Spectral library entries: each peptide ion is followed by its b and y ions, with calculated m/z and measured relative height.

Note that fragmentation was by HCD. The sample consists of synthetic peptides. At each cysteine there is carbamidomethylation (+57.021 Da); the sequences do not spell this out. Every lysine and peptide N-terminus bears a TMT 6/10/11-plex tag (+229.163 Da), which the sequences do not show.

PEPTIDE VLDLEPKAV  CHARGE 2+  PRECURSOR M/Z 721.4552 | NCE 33
(329.2386,53.0) [b1+]
(442.3227,23.0) [b2+]
(546.3813,1.0) [y3+]
(557.3496,79.0) [b3+]
(627.3971,33.0) [b7++]
(643.4340,100.0) [y4+]
(662.9156,39.0) [b8++]
(670.4337,16.0) [b4+]
(772.4766,16.0) [y5+]
(799.4763,61.0) [b5+]
(885.5607,46.0) [y6+]
(1000.5876,18.0) [y7+]
(1113.6716,30.0) [y8+]

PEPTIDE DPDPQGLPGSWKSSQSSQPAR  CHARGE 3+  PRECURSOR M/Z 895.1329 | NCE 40
(172.1080,1.0) [y3++]
(175.1190,18.0) [y1+]
(343.2088,12.0) [y3+]
(345.1971,75.0) [b1+]
(442.2499,4.0) [b2+]
(471.2674,3.0) [y4+]
(557.2769,100.0) [b3+]
(645.3315,5.0) [y6+]
(652.8596,4.0) [y10++]
(654.3297,3.0) [b4+]
(745.8993,3.0) [y11++]
(773.3900,3.0) [y7+]
(782.3882,7.0) [b5+]
(789.4153,3.0) [y12++]
(817.9260,2.0) [y13++]
(839.4097,17.0) [b6+]
(860.4221,7.0) [y8+]
(866.4524,32.0) [y14++]
(922.9944,2.0) [y15++]
(947.4541,14.0) [y9+]
(951.5052,5.0) [y16++]
(952.4937,12.0) [b7+]
(1015.5345,3.0) [y17++]
(1064.0609,19.0) [y18++]
(1121.5743,2.0) [y19++]
(1170.1007,3.0) [y20++]
(1304.7120,5.0) [y10+]
(1634.8448,4.0) [y13+]
(1731.8976,11.0) [y14+]

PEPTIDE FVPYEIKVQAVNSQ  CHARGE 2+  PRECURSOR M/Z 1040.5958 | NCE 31
(147.0764,3.0) [y1+]
(234.1084,4.0) [y2+]
(348.1514,4.0) [y3+]
(377.2386,61.0) [b1+]
(447.2198,2.0) [y4+]
(476.3070,100.0) [b2+]
(518.2569,2.0) [y5+]
(573.3598,1.0) [b3+]
(646.3155,3.0) [y6+]
(668.4075,13.0) [b7++]
(717.9417,13.0) [b8++]
(736.4232,3.0) [b4+]
(781.9709,26.0) [b9++]
(802.9459,3.0) [y12++]
(817.4895,37.0) [b10++]
(852.4801,1.0) [y13++]
(865.4657,9.0) [b5+]
(867.0237,37.0) [b11++]
(924.0452,24.0) [b12++]
(967.5612,16.0) [b13++]
(978.5498,5.0) [b6+]
(1102.6418,7.0) [y8+]
(1215.7258,5.0) [y9+]
(1335.8077,3.0) [b7+]
(1344.7684,2.0) [y10+]
(1434.8761,3.0) [b8+]
(1507.8318,1.0) [y11+]
(1562.9347,2.0) [b9+]
(1604.8845,20.0) [y12+]
(1703.9530,2.0) [y13+]

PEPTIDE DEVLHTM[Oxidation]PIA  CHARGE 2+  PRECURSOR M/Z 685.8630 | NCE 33
(203.1390,8.0) [y2+]
(300.1918,46.0) [y3+]
(345.1971,10.0) [b1+]
(412.2292,59.0) [b5++]
(447.2272,6.0) [y4+]
(462.7531,65.0) [b6++]
(474.2397,23.0) [b2+]
(536.2708,51.0) [b7++]
(573.3082,47.0) [b3+]
(584.7971,9.0) [b8++]
(641.3392,8.0) [b9++]
(686.3922,100.0) [b4+]
(823.4511,23.0) [b5+]
(924.4988,12.0) [b6+]
(1071.5342,3.0) [b7+]

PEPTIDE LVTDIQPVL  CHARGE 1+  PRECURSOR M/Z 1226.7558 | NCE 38
(231.1703,2.0) [y2+]
(328.2231,2.0) [y3+]
(343.2543,32.0) [b1+]
(442.3227,21.0) [b2+]
(543.3704,7.0) [b3+]
(658.3973,100.0) [b4+]
(771.4814,16.0) [b5+]
(899.5400,11.0) [b6+]

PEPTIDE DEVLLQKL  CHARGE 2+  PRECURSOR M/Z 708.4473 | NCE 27
(345.1971,39.0) [b1+]
(474.2397,47.0) [b2+]
(489.3598,31.0) [y2+]
(573.3082,32.0) [b3+]
(617.4184,40.0) [y3+]
(642.9000,100.0) [b7++]
(686.3922,47.0) [b4+]
(730.5024,39.0) [y4+]
(799.4763,30.0) [b5+]
(843.5865,32.0) [y5+]
(927.5349,12.0) [b6+]
(942.6549,19.0) [y6+]
(1071.6975,25.0) [y7+]

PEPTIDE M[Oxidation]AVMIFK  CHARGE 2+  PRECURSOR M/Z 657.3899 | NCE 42
(376.2757,93.0) [y1+]
(377.2056,21.0) [b1+]
(384.2380,100.0) [y4++]
(448.2427,17.0) [b2+]
(523.3442,90.0) [y2+]
(547.3112,12.0) [b3+]
(636.4282,36.0) [y3+]
(678.3516,8.0) [b4+]
(767.4687,32.0) [y4+]
(791.4357,3.0) [b5+]
(866.5371,14.0) [y5+]
(937.5742,18.0) [y6+]

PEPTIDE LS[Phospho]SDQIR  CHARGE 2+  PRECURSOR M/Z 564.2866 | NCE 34
(175.1190,72.0) [y1+]
(288.2030,11.0) [y2+]
(343.2543,24.0) [b1+]
(416.2616,100.0) [y3+]
(510.2526,6.0) [b2+]
(531.2885,5.0) [y4+]
(618.3206,32.0) [y5+]
(712.3116,19.0) [b4+]
(785.3189,2.0) [y6+]
(840.3702,14.0) [b5+]
(953.4542,5.0) [b6+]

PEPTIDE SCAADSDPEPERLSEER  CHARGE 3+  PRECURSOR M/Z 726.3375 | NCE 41
(175.1190,48.0) [y1+]
(304.1616,44.0) [y2+]
(317.2022,12.0) [b1+]
(395.2143,11.0) [y6++]
(433.2041,2.0) [y3+]
(459.7356,1.0) [y7++]
(477.2329,20.0) [b2+]
(508.2620,55.0) [y8++]
(548.2700,23.0) [b3+]
(572.7833,3.0) [y9++]
(619.3071,13.0) [b4+]
(621.3097,100.0) [y10++]
(633.3203,14.0) [y5+]
(722.3392,2.0) [y12++]
(734.3340,32.0) [b5+]
(821.3661,6.0) [b6+]
(936.3930,45.0) [b7+]
(1015.5167,2.0) [y8+]
(1162.4884,2.0) [b9+]
(1241.6121,1.0) [y10+]